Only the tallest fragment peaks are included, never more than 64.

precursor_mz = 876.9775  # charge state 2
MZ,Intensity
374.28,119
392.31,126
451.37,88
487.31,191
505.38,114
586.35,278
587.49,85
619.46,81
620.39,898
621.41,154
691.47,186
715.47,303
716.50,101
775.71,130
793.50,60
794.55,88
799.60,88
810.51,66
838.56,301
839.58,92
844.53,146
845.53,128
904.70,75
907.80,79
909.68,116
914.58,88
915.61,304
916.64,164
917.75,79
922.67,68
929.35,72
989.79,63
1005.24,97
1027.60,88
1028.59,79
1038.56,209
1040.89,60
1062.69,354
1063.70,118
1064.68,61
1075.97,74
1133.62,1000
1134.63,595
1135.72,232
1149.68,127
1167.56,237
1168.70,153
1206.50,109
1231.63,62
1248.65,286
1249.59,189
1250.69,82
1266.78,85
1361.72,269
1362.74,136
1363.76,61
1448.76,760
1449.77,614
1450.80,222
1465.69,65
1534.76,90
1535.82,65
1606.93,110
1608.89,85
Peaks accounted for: y11 = 1133.62, b3 = 620.39, y11 isotope = 1134.63, y10 = 1062.69, y9 = 915.61, y7 = 715.47, b5 = 838.56, y12 = 1248.65, y6 = 586.35, y13 = 1361.72, b8 = 1167.56, b7 = 1038.56, y5 or b2-H2O = 487.31, y12 isotope = 1249.59, b4 = 691.47, y9 isotope = 916.64, b3 isotope = 621.41, b8 isotope = 1168.70, y8 = 844.53, y13 isotope = 1362.74, b8-H2O = 1149.68, b1 = 392.31, y10 isotope = 1063.70, b2 = 505.38, y7 isotope = 716.50, b5 isotope = 839.58, b9 = 1266.78, y6 isotope = 587.49, a5 = 810.51, b12 = 1465.69, y12-NH3 = 1231.63
Top candidate: (itraq8)-SLDAFAEEVGAALR
Posterior probability: 99%
Alternative assignments: none found
PTMs: an iTRAQ 8-plex tag on the N-terminus; Precursor error: +2.5 ppm; Matched intensity: 63%; Cleavages seen: 10 of 13; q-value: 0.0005

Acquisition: Organism: Rattus rattus. Sample details: material: INS-1E insulinoma cells; strain: INS-1E. Peptides were generated by digestion with trypsin. The fragmentation method was CID, and the measurements were made on LTQ Orbitrap Velos. Fragment masses are of low resolution, good to about 0.5 m/z.